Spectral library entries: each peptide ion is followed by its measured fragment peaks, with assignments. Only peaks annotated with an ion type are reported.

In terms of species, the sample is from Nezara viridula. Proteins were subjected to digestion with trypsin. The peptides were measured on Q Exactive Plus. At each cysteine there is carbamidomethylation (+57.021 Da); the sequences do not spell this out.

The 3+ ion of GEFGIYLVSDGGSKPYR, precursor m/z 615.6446
966.46 <100> [y9] 671.34 <76> [y12^2] 136.08 <71> [immonium Y] 277.15 <60> [internal IY] 1065.53 <59> [y10]
533.27 <57> [y10^2] 249.16 <49> [internal IY-CO] 187.07 <43> [b2] 483.74 <43> [y9^2] 764.41 <43> [y7]
159.08 <36> [a2] 589.81 <34> [y11^2] 756.90 <34> [y14^2 iso1] 756.39 <33> [y14^2] 435.23 <26> [y3]
334.18 <25> [internal GIY] 879.43 <22> [y8] 175.12 <21> [y1] 318.18 <21> [internal FGI] 205.10 <20> [internal FG]
476.25 <19> [internal SKPY] 382.71 <18> [y7^2] 213.16 <18> [internal LV] 948.45 <17> [y9-H2O] 391.16 <16> [b4]
1178.62 <15> [y11] 185.16 <14> [internal LV-CO] 727.88 <14> [y13^2]
Match probability: 99%

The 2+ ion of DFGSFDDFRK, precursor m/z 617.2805
235.11 <100> [a2] 971.46 <54> [y8] 120.08 <31> [immonium F] 263.10 <31> [b2] 486.23 <24> [y8^2]
450.28 <22> [y3] 827.40 <21> [y6] 680.33 <20> [y5] 565.31 <15> [y4] 320.12 <15> [b3]
147.11 <13> [y1] 914.44 <11> [y7] 559.77 <11> [y9^2] 88.04 <9> [a1] 414.21 <9> [y6^2]
129.10 <9> [y1-H2O] 457.72 <6> [y7^2]
Match probability: 99%

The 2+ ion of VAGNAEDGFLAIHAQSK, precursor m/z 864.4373
570.30 <100> [y5] 1071.59 <64> [y10] 754.42 <63> [y7] 1186.62 <55> [y11] 1315.66 <46> [y12]
867.50 <46> [y8] 433.24 <40> [y4] 171.11 <39> [b2] 683.38 <36> [y6] 314.15 <29> [internal AGNA]
779.38 <28> [y15^2] 243.11 <26> [internal AGN] 855.92 <24> [parent-NH3^2] 234.14 <23> [y2] 1387.71 <23> [y13 iso1]
1386.70 <20> [y13] 342.18 <20> [b4] 413.21 <19> [b5] 396.19 <18> [b5-NH3] 362.20 <18> [y3]
1297.64 <17> [y12-H2O] 1014.57 <16> [y9] 143.12 <16> [a2] 815.41 <16> [y16^2 iso1] 172.07 <15> [internal GN]
814.90 <13> [y16^2] 228.13 <11> [b3] 657.28 <11> [b7] 1295.64 <11> [b13] 385.22 <11> [a5]
552.29 <11> [y5-H2O] 771.37 <11> [y15-NH3^2 iso1] 325.15 <10> [b4-NH3] 855.43 <10> [parent-H2O^2] 525.23 <10> [b6-NH3]
344.19 <9> [y3-H2O] 770.87 <9> [y15-NH3^2] 694.36 <8> [y13^2 iso1] 640.26 <7> [b7-NH3] 693.85 <7> [y13^2]
147.11 <5> [y1] 542.26 <5> [b6] 770.38 <5> [y15-H2O^2] 129.10 <5> [y1-H2O] 345.18 <5> [y3-NH3]
1557.77 <5> [y15] 1045.49 <4> [b11] 372.15 <4> [internal GNAE] 314.18 <4> [a4]
Match probability: 99%